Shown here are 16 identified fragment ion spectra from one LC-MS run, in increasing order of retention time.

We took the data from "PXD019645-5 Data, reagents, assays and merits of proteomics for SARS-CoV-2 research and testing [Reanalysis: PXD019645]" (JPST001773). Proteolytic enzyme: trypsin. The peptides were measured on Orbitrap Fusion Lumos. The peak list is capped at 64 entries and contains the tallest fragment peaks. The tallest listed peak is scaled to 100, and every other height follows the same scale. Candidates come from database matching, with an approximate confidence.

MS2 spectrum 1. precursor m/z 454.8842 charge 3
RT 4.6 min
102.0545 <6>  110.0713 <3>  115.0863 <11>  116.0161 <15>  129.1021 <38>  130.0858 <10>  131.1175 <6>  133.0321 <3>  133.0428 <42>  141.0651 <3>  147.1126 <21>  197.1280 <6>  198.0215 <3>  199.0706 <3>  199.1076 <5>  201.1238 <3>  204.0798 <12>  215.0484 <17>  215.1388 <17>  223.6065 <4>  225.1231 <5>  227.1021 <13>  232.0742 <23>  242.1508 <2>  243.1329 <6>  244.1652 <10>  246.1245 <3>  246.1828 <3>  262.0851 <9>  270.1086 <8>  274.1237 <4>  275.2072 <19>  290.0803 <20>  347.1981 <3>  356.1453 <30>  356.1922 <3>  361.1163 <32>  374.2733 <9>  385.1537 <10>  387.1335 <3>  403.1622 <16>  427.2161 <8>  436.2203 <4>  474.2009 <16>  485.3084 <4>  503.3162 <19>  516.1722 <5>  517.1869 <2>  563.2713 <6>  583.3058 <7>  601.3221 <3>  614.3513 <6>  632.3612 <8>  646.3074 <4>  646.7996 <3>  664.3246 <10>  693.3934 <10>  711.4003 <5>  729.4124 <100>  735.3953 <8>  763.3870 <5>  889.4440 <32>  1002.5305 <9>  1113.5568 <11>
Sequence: AC[Carbamidomethyl]ELC[Carbamidomethyl]PEEVKK
ID confidence: 99%
Mass error: -0.8 ppm; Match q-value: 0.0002
Peaks accounted for:
147.1126  y1
275.2072  y2
374.2733  y3
503.3162  y4
632.3612  y5
729.4124  y6
889.4440  y7
1002.5305  y8
646.3074  y10^2
232.0742  b2
361.1163  b3
474.2009  b4
129.1021  y1-H2O
130.0858  y1-NH3
485.3084  y4-H2O
614.3513  y5-H2O
711.4003  y6-H2O
436.2203  y7-H2O^2
1113.5568  y9-H2O
204.0798  a2
199.1076  int PE-CO
215.1388  int EL-CO
225.1231  int EL-H2O
227.1021  int PE
243.1329  int EL
246.1245  int LC[Carbamidomethyl]-CO
262.0851  int C[Carbamidomethyl]E-CO
274.1237  int LC[Carbamidomethyl]
290.0803  int C[Carbamidomethyl]E
356.1453  int PEE
385.1537  int C[Carbamidomethyl]EL-H2O
387.1335  int C[Carbamidomethyl]PE
403.1622  int C[Carbamidomethyl]EL
516.1722  int C[Carbamidomethyl]PEE
583.3058  int PEEVK
102.0545  immonium E
133.0428  immonium C(cam)

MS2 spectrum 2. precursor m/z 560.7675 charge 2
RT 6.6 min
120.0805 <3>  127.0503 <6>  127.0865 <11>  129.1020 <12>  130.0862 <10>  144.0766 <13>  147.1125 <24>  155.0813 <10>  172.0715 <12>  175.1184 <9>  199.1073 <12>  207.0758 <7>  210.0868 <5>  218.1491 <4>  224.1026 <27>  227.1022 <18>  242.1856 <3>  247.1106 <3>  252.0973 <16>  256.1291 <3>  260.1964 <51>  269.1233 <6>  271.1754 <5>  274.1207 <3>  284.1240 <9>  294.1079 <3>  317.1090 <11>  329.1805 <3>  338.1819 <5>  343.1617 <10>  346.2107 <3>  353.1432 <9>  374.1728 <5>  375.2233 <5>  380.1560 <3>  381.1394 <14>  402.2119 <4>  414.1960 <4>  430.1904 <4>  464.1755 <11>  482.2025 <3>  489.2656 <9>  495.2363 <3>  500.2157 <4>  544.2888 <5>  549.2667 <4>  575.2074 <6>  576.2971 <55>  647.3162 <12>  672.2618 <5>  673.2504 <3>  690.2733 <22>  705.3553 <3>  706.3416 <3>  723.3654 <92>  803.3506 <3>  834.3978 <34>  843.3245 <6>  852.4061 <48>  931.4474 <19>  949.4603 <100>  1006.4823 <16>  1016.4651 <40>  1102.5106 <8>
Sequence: NGPEFSNDIK
ID confidence: 99%
Mass error: +0.7 ppm; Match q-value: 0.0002
Peaks accounted for:
147.1125  y1
260.1964  y2
375.2233  y3
489.2656  y4
576.2971  y5
723.3654  y6
852.4061  y7
949.4603  y8
1006.4823  y9
172.0715  b2
269.1233  b3
129.1020  y1-H2O
130.0862  y1-NH3
242.1856  y2-H2O
705.3553  y6-H2O
706.3416  y6-NH3
834.3978  y7-H2O
931.4474  y8-H2O
495.2363  y9-NH3^2
252.0973  b3-NH3
380.1560  b4-H2O
381.1394  b4-NH3
843.3245  b8-H2O
144.0766  a2
127.0865  int GP-CO
155.0813  int GP
199.1073  int PE-CO
227.1022  int PE
284.1240  int GPE
317.1090  int SND
343.1617  int NDI
374.1728  int PEF
430.1904  int SNDI
464.1755  int FSND
690.2733  int PEFSND
120.0805  immonium F

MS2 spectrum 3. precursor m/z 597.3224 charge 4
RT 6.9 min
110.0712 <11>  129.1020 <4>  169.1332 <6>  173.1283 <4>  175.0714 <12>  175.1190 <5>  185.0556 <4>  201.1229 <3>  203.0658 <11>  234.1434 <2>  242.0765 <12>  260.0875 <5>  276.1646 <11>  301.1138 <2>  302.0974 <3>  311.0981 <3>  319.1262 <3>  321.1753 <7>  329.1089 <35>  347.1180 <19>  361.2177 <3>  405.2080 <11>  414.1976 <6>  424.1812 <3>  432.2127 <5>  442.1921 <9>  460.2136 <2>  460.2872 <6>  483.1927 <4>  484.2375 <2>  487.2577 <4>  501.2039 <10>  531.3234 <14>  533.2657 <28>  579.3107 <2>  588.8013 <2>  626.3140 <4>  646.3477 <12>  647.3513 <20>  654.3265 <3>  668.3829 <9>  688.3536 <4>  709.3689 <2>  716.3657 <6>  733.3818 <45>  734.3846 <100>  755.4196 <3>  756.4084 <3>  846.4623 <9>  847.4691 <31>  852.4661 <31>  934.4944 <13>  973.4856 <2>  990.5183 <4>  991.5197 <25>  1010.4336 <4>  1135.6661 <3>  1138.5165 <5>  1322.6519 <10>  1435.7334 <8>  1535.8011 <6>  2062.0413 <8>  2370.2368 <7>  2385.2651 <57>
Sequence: KPVTEAQSC[Carbamidomethyl]HLAIVPSHAVVSR
ID confidence: 99%
Mass error: +0.8 ppm; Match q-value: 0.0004
Peaks accounted for:
175.1190  y1
361.2177  y3
460.2872  y4
531.3234  y5
668.3829  y6
755.4196  y7
852.4661  y8
1135.6661  y11
2062.0413  y19
1138.5165  b10
626.3140  b11^2
1322.6519  b12
1435.7334  b13
709.3689  b13-H2O^2
110.0712  immonium H

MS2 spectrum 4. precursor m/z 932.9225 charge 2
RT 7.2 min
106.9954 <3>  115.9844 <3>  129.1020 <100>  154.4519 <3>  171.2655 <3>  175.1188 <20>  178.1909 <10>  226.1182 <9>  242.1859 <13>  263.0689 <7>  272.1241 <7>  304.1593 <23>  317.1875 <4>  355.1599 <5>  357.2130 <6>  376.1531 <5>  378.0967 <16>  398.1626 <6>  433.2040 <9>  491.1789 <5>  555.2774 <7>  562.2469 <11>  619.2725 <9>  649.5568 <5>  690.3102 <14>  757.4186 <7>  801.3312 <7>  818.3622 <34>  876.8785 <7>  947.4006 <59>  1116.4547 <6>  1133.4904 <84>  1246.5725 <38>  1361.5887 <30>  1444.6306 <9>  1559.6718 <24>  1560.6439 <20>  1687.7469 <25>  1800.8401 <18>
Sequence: IKDM[Oxidation]DLWEQQEEER
ID confidence: 98%
Mass error: -0.2 ppm; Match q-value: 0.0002
Peaks accounted for:
175.1188  y1
304.1593  y2
433.2040  y3
562.2469  y4
690.3102  y5
818.3622  y6
947.4006  y7
1133.4904  y8
1246.5725  y9
1361.5887  y10
242.1859  b2
357.2130  b3
619.2725  b5
801.3312  y6-NH3
1116.4547  y8-NH3
1444.6306  y11-CH4SO
1687.7469  y13-CH4SO
555.2774  b5-CH4SO
263.0689  int DM[Oxidation]
376.1531  int M[Oxidation]DL
378.0967  int DM[Oxidation]D
491.1789  int DM[Oxidation]DL

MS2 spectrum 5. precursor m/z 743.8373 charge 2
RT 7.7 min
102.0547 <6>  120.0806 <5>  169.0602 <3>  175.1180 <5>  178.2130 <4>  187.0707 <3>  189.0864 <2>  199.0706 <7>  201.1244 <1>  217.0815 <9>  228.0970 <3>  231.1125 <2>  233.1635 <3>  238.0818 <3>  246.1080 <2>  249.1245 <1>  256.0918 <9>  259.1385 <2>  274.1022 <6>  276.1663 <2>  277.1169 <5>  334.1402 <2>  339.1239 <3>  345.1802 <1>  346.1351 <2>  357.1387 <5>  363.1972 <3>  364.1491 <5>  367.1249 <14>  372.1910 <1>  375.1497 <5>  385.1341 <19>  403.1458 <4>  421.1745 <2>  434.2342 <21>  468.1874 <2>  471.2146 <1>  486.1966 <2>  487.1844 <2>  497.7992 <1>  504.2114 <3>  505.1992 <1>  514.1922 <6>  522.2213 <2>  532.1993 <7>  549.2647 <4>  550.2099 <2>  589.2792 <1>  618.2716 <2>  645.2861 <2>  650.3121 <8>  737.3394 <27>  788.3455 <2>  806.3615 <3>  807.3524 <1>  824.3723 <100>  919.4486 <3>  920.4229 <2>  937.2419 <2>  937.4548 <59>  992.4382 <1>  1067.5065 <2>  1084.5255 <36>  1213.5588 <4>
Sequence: EGSEFLSSTDASTR
ID confidence: 99%
Mass error: +1.2 ppm; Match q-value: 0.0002
Peaks accounted for:
175.1180  y1
276.1663  y2
363.1972  y3
434.2342  y4
549.2647  y5
650.3121  y6
737.3394  y7
824.3723  y8
937.4548  y9
1084.5255  y10
1213.5588  y11
187.0707  b2
274.1022  b3
403.1458  b4
550.2099  b5
259.1385  y2-NH3
806.3615  y8-H2O
807.3524  y8-NH3
919.4486  y9-H2O
920.4229  y9-NH3
1067.5065  y10-NH3
169.0602  b2-H2O
256.0918  b3-H2O
385.1341  b4-H2O
532.1993  b5-H2O
645.2861  b6-H2O
102.0547  a1
246.1080  a3
375.1497  a4
522.2213  a5
189.0864  int ST
199.0706  int SE-H2O
201.1244  int LS
217.0815  int SE
249.1245  int EF-CO
277.1169  int EF
364.1491  int SEF
120.0806  immonium F

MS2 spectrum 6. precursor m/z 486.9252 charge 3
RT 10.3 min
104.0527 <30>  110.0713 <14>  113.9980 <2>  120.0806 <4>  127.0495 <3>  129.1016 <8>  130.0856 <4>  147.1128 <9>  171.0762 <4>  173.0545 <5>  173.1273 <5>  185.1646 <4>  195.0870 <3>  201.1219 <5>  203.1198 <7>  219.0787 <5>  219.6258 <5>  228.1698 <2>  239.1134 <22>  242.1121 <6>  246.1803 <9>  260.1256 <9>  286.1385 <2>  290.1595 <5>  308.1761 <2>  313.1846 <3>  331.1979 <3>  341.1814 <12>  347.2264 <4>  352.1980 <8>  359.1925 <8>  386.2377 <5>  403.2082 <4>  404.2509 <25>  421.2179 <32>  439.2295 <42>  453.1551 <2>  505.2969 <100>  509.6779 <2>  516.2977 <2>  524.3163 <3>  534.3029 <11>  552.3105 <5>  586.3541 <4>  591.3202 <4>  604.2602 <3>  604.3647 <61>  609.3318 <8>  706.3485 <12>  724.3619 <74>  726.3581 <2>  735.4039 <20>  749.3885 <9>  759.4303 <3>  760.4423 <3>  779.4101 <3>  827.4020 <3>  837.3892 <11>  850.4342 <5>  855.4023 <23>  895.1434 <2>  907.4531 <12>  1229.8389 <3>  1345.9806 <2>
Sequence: HTLSIGDMVTGTVK
ID confidence: 99%
Mass error: -0.7 ppm; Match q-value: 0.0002
Peaks accounted for:
147.1128  y1
246.1803  y2
347.2264  y3
404.2509  y4
505.2969  y5
604.3647  y6
735.4039  y7
850.4342  y8
907.4531  y9
239.1134  b2
352.1980  b3
439.2295  b4
552.3105  b5
609.3318  b6
724.3619  b7
855.4023  b8
129.1016  y1-H2O
130.0856  y1-NH3
228.1698  y2-H2O
386.2377  y4-H2O
586.3541  y6-H2O
421.2179  b4-H2O
534.3029  b5-H2O
591.3202  b6-H2O
706.3485  b7-H2O
837.3892  b8-H2O
524.3163  a5
827.4020  a8
173.0545  int GD
173.1273  int LS-CO
201.1219  int LS
242.1121  int TGT-H2O
260.1256  int TGT
286.1385  int IGD
359.1925  int VTGT
104.0527  immonium M
110.0713  immonium H

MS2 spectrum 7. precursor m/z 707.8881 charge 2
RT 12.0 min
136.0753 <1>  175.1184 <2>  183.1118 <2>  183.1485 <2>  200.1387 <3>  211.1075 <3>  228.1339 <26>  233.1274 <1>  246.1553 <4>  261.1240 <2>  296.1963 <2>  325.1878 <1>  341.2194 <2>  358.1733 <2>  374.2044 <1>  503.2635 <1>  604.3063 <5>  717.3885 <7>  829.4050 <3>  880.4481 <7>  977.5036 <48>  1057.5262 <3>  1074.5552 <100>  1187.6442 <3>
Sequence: LNLPPYLTQEAR
ID confidence: 99%
Mass error: +0.0 ppm; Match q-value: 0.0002
Peaks accounted for:
175.1184  y1
246.1553  y2
503.2635  y4
604.3063  y5
717.3885  y6
880.4481  y7
977.5036  y8
1074.5552  y9
1187.6442  y10
228.1339  b2
341.2194  b3
358.1733  y3-NH3
1057.5262  y9-NH3
211.1075  b2-NH3
200.1387  a2
233.1274  int PY-CO
261.1240  int PY
325.1878  int NLP
374.2044  int PYL
136.0753  immonium Y

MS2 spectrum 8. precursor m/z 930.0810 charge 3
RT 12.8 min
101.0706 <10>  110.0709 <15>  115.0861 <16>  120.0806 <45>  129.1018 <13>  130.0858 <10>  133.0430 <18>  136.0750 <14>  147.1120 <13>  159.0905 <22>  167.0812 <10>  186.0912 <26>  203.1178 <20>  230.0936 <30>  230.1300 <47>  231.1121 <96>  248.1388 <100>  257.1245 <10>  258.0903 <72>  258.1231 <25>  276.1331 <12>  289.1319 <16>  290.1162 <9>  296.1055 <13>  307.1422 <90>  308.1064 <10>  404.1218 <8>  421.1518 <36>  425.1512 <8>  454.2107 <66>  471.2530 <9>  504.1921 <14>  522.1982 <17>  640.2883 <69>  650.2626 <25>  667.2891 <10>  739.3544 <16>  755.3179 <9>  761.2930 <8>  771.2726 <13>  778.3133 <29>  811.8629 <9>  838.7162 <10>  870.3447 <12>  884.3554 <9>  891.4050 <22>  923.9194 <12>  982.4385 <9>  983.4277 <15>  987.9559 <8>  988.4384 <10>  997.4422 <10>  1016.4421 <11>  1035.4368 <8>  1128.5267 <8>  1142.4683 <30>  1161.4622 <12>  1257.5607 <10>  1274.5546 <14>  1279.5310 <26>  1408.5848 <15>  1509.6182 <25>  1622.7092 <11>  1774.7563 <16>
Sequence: QFPC[Carbamidomethyl]YTQQILTEHC[Carbamidomethyl]NEVWFC[Carbamidomethyl]K
ID confidence: 99%
Mass error: -1.1 ppm; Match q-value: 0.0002
Peaks accounted for:
147.1120  y1
307.1422  y2
454.2107  y3
640.2883  y4
739.3544  y5
982.4385  y7
1142.4683  y8
1279.5310  y9
1408.5848  y10
1509.6182  y11
755.3179  y11^2
1622.7092  y12
811.8629  y12^2
1128.5267  y17^2
276.1331  b2
129.1018  y1-H2O
130.0858  y1-NH3
289.1319  y2-H2O
290.1162  y2-NH3
923.9194  y14-NH3^2
987.9559  y15-NH3^2
258.1231  b2-H2O
1035.4368  b8-H2O
1016.4421  b16-H2O^2
101.0706  a1
248.1388  a2
230.0936  int PC[Carbamidomethyl]-CO
257.1245  int QQ
258.0903  int PC[Carbamidomethyl]
308.1064  int FC[Carbamidomethyl]
404.1218  int C[Carbamidomethyl]NE
421.1518  int PC[Carbamidomethyl]Y
471.2530  int TQQI
522.1982  int PC[Carbamidomethyl]YT
778.3133  int PC[Carbamidomethyl]YTQQ
110.0709  immonium H
120.0806  immonium F
133.0430  immonium C(cam)
136.0750  immonium Y
159.0905  immonium W

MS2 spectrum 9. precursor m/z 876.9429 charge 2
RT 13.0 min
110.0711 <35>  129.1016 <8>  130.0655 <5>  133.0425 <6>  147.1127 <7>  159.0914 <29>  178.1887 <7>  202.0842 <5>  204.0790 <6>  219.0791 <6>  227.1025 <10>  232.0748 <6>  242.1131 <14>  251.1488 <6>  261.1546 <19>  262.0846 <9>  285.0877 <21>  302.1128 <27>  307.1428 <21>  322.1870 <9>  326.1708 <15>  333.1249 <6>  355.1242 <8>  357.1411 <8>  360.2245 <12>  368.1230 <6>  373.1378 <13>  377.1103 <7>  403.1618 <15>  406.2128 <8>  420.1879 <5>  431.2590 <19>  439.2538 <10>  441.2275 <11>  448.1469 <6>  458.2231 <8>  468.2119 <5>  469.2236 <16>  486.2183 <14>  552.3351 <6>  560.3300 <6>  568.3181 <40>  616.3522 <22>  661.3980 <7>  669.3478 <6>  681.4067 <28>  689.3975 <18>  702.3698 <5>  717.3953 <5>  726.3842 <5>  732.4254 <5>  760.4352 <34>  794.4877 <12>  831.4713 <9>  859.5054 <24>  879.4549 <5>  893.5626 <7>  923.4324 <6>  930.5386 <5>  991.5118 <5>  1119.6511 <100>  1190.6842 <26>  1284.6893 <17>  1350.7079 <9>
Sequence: WDTC[Carbamidomethyl]APEVILHAVGGK
ID confidence: 99%
Mass error: +2.7 ppm; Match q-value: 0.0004
Peaks accounted for:
147.1127  y1
261.1546  y3
360.2245  y4
431.2590  y5
568.3181  y6
681.4067  y7
794.4877  y8
893.5626  y9
1119.6511  y11
560.3300  y11^2
1190.6842  y12
1350.7079  y13
726.3842  y14^2
302.1128  b2
403.1618  b3
129.1016  y1-H2O
717.3953  y14-H2O^2
204.0790  int C[Carbamidomethyl]A-CO
227.1025  int PE
232.0748  int C[Carbamidomethyl]A
251.1488  int LH
262.0846  int TC[Carbamidomethyl]
322.1870  int LHA
326.1708  int PEV
333.1249  int TC[Carbamidomethyl]A
377.1103  int DTC[Carbamidomethyl]
439.2538  int PEVI
448.1469  int DTC[Carbamidomethyl]A
552.3351  int PEVIL
689.3975  int PEVILH
110.0711  immonium H
133.0425  immonium C(cam)
159.0914  immonium W

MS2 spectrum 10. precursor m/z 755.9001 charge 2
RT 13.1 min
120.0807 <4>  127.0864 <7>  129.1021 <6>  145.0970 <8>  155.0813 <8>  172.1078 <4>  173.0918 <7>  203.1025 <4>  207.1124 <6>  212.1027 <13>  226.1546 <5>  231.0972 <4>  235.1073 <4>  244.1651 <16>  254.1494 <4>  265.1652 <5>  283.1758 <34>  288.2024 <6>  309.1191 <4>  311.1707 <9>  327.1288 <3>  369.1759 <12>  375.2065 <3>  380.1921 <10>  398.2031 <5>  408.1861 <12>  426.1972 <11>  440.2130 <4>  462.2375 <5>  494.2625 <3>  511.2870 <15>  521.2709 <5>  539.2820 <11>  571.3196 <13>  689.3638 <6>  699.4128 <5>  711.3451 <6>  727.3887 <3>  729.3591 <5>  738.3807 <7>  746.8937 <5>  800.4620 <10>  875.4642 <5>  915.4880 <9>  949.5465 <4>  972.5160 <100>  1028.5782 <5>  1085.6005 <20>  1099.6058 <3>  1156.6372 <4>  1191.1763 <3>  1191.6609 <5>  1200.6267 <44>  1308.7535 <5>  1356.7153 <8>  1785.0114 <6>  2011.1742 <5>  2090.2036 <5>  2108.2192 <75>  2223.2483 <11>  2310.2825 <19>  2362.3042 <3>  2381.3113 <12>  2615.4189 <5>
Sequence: GPGVDLPSVNLSMPK
ID confidence: 99%
Mass error: -0.3 ppm; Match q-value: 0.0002
Peaks accounted for:
244.1651  y2
375.2065  y3
462.2375  y4
689.3638  y6
875.4642  y8
972.5160  y9
1085.6005  y10
1200.6267  y11
1356.7153  y13
727.3887  y14^2
155.0813  b2
212.1027  b3
311.1707  b4
426.1972  b5
539.2820  b6
129.1021  y1-H2O
226.1546  y2-H2O
408.1861  b5-H2O
521.2709  b6-H2O
127.0864  a2
283.1758  a4
398.2031  a5
511.2870  a6
746.8937  prec-H2O^2
254.1494  int PGV
369.1759  int PGVD

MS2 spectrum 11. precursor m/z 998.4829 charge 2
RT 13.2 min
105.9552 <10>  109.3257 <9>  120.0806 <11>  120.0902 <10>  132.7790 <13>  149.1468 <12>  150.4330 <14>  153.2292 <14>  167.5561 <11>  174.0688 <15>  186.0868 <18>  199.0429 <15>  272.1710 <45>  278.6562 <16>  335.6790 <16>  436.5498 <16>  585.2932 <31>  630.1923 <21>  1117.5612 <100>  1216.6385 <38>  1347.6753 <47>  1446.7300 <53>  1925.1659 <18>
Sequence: NANSYVMVGTFNLPSEPR
ID confidence: 90%
Mass error: -0.4 ppm; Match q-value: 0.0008
Peaks accounted for:
272.1710  y2
585.2932  y5
1117.5612  y10
1216.6385  y11
1347.6753  y12
1446.7300  y13
186.0868  b2
120.0806  immonium F

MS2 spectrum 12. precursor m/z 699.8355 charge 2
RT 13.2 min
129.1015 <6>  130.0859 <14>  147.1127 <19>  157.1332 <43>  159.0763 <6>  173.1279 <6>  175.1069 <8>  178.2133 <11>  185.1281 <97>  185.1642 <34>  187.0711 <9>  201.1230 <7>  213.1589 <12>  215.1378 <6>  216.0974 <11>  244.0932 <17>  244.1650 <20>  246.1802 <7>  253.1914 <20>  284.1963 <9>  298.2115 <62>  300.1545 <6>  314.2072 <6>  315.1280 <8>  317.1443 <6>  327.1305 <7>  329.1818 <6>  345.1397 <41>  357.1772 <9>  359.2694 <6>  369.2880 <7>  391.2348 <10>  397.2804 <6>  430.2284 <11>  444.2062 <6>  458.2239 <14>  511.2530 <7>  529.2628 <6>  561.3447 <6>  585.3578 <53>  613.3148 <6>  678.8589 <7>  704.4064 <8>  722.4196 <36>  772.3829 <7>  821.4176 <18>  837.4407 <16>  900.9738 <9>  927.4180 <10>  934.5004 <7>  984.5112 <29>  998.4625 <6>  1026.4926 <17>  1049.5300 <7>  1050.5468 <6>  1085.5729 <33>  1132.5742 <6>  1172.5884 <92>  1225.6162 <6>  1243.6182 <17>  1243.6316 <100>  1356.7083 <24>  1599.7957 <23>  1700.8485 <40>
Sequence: TTM[Oxidation]DLMEGIFPK
ID confidence: 90%
Mass error: -0.4 ppm; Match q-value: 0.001
Peaks accounted for:
147.1127  y1
244.1650  y2
391.2348  y3
561.3447  y5
821.4176  y7
934.5004  y8
1049.5300  y9
129.1015  y1-H2O
130.0859  y1-NH3
1132.5742  y10-CH4SO
175.1069  a2

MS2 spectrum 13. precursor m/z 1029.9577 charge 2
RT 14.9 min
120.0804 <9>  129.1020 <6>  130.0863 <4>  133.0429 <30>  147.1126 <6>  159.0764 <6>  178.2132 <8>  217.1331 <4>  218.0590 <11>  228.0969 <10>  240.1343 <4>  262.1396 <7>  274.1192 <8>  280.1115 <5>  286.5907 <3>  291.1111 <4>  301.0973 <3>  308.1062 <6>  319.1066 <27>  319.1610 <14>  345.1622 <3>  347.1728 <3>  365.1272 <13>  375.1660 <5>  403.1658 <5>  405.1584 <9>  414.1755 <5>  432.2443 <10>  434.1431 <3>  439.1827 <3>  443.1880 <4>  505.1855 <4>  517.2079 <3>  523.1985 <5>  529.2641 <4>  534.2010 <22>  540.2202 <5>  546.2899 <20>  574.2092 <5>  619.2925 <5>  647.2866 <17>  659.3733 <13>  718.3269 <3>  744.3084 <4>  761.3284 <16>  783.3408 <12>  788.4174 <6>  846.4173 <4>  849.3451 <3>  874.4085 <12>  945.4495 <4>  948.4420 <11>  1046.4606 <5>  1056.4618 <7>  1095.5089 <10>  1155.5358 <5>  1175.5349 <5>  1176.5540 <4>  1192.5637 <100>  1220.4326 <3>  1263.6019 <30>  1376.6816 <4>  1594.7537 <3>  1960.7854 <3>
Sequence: TGC[Carbamidomethyl]FGC[Carbamidomethyl]LAPFC[Carbamidomethyl]ELNLGDK
ID confidence: 99%
Mass error: -0.0 ppm; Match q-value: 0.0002
Peaks accounted for:
147.1126  y1
262.1396  y2
319.1610  y3
432.2443  y4
546.2899  y5
659.3733  y6
788.4174  y7
948.4420  y8
1095.5089  y9
1192.5637  y10
1263.6019  y11
1376.6816  y12
159.0764  b2
319.1066  b3
523.1985  b5
129.1020  y1-H2O
130.0863  y1-NH3
529.2641  y5-NH3
1175.5349  y10-NH3
301.0973  b3-H2O
505.1855  b5-H2O
849.3451  b8-H2O
291.1111  a3
218.0590  int GC[Carbamidomethyl]
274.1192  int C[Carbamidomethyl]L
280.1115  int C[Carbamidomethyl]F-CO
308.1062  int C[Carbamidomethyl]F
365.1272  int GC[Carbamidomethyl]F
403.1658  int C[Carbamidomethyl]EL
405.1584  int PFC[Carbamidomethyl]
517.2079  int C[Carbamidomethyl]ELN
534.2010  int PFC[Carbamidomethyl]E
647.2866  int PFC[Carbamidomethyl]EL
761.3284  int PFC[Carbamidomethyl]ELN
120.0804  immonium F
133.0429  immonium C(cam)

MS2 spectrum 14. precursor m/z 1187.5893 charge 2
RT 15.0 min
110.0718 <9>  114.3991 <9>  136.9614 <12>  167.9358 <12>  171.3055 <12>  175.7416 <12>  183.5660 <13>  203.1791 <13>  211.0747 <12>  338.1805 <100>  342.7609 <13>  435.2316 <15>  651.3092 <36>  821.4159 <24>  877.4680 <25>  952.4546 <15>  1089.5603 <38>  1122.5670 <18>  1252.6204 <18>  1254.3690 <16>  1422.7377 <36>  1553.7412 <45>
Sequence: LGTDPTHVMGLYPDLLPTDYR
ID confidence: 90%
Mass error: -1.4 ppm; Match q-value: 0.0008
Peaks accounted for:
338.1805  y2
651.3092  y5
877.4680  y7
1089.5603  y9
1252.6204  y10
1422.7377  y12
1553.7412  y13
821.4159  b8
952.4546  b9
1122.5670  b11
435.2316  int PTHV
110.0718  immonium H

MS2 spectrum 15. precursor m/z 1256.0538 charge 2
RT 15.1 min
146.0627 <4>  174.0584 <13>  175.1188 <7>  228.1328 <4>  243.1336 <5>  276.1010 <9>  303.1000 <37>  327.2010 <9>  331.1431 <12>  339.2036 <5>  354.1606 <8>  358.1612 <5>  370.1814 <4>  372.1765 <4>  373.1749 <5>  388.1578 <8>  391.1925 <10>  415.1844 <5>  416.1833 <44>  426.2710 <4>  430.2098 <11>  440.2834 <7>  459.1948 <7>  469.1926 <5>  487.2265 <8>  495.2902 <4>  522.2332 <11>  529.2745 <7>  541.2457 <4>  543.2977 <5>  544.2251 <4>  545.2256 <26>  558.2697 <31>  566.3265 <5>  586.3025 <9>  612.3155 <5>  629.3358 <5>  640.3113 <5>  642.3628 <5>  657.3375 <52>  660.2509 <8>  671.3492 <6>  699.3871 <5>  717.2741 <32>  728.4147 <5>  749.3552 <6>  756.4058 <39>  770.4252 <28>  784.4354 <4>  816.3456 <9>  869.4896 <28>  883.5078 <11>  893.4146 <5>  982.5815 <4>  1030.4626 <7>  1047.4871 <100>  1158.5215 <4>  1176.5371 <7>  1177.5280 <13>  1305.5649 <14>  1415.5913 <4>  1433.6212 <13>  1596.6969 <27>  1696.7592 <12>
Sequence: [Acetyl]-MELEDGVVYQEEPGGSGAVMSER
ID confidence: 99%
Mass error: -0.4 ppm; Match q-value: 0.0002
Peaks accounted for:
175.1188  y1
391.1925  y3
522.2332  y4
749.3552  y7
893.4146  y9
1047.4871  y11
1176.5371  y12
1305.5649  y13
1433.6212  y14
1596.6969  y15
174.0584  b1
303.1000  b2
416.1833  b3
545.2256  b4
660.2509  b5
717.2741  b6
816.3456  b7
1030.4626  y11-NH3
1158.5215  y12-H2O
146.0627  a1
228.1328  int GAV
243.1336  int EL
358.1612  int LED
372.1765  int ELE
415.1844  int LEDG

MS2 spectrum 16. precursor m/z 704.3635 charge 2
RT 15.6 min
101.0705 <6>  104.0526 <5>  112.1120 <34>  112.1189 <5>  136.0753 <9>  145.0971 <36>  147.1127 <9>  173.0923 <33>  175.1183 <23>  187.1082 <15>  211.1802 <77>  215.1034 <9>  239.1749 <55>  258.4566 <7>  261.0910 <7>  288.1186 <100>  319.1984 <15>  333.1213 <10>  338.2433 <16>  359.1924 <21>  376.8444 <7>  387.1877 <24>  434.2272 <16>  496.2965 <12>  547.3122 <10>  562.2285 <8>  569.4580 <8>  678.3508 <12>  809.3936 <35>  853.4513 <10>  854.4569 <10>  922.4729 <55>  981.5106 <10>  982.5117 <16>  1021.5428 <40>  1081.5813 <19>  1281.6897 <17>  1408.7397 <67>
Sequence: TADVVIMMLDATK
ID confidence: 99%
Mass error: -1.8 ppm; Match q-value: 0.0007
Peaks accounted for:
147.1127  y1
319.1984  y3
434.2272  y4
547.3122  y5
678.3508  y6
809.3936  y7
922.4729  y8
1021.5428  y9
173.0923  b2
288.1186  b3
387.1877  b4
145.0971  a2
359.1924  a4
187.1082  int DV-CO
215.1034  int DV
104.0526  immonium M